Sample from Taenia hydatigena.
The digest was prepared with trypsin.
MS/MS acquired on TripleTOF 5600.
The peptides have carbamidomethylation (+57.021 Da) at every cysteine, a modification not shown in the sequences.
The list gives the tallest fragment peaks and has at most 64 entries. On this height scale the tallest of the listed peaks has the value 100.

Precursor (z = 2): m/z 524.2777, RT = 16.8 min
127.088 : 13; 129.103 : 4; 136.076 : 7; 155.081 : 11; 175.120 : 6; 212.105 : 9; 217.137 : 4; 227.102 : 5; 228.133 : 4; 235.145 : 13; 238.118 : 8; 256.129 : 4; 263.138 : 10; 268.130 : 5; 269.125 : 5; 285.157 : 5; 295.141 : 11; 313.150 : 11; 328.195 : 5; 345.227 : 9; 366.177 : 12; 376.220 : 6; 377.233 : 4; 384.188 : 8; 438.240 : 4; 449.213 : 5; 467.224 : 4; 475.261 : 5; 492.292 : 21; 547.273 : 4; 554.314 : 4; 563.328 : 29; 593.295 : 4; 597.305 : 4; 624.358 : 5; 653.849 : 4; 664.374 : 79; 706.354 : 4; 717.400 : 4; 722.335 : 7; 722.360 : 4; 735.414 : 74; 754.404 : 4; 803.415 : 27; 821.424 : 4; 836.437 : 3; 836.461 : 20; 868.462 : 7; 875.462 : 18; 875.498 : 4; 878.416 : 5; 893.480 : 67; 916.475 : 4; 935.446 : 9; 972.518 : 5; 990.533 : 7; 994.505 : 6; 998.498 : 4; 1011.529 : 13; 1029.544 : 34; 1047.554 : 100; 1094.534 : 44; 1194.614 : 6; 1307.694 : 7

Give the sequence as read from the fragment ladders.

The 2+ precursor at m/z 524.2777 corresponds to a neutral mass of 1046.541 Da.

y ladder (C-terminus first), start = water + proton (19.018):
y1 175.120: +156.102 = R
y3 345.227: +170.107 = possibly A + V, or G + L/I (order not shown)
y4 492.292: +147.065 = F
y5 563.328: +71.036 = A
y6 664.374: +101.046 = T
y7 735.414: +71.040 = A
y8 836.461: +101.047 = T
y9 893.480: +57.019 = G
y10 990.533: +97.053 = P
Beyond the last y ion, up to the whole peptide (MH+): 57.02 = G

b fragments, read from the N-terminus, starting with one proton (1.007):
b2 155.081: +154.074 = possibly G + P (order not shown)
b3 212.105: +57.024 = G
b4 313.150: +101.045 = T
b5 384.188: +71.038 = A

The steps fix GPGTATAF[170.107 Da]R, where a mass stands for residues that they leave open.

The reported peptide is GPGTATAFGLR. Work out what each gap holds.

170.107: GL, 170.106 by calculation
The whole peptide comes to 1046.551 Da, against 1046.541 measured.

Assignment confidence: good, 90%
Peak labels: 175.120 = y1, 345.227 = y3, 492.292 = y4, 563.328 = y5, 664.374 = y6, 735.414 = y7, 836.461 = y8, 893.480 = y9, 990.533 = y10, 155.081 = b2, 212.105 = b3, 313.150 = b4, 384.188 = b5, 328.195 = y3-NH3, 475.261 = y4-NH3, 717.400 = y7-H2O, 875.462 = y9-H2O, 438.240 = y9-H2O++, 972.518 = y10-H2O, 295.141 = b4-H2O, 366.177 = b5-H2O, 467.224 = b6-H2O, 127.088 = a2, 285.157 = a4, 1047.554 = prec, 238.118 = internal PGT-H2O, 256.129 = internal PGT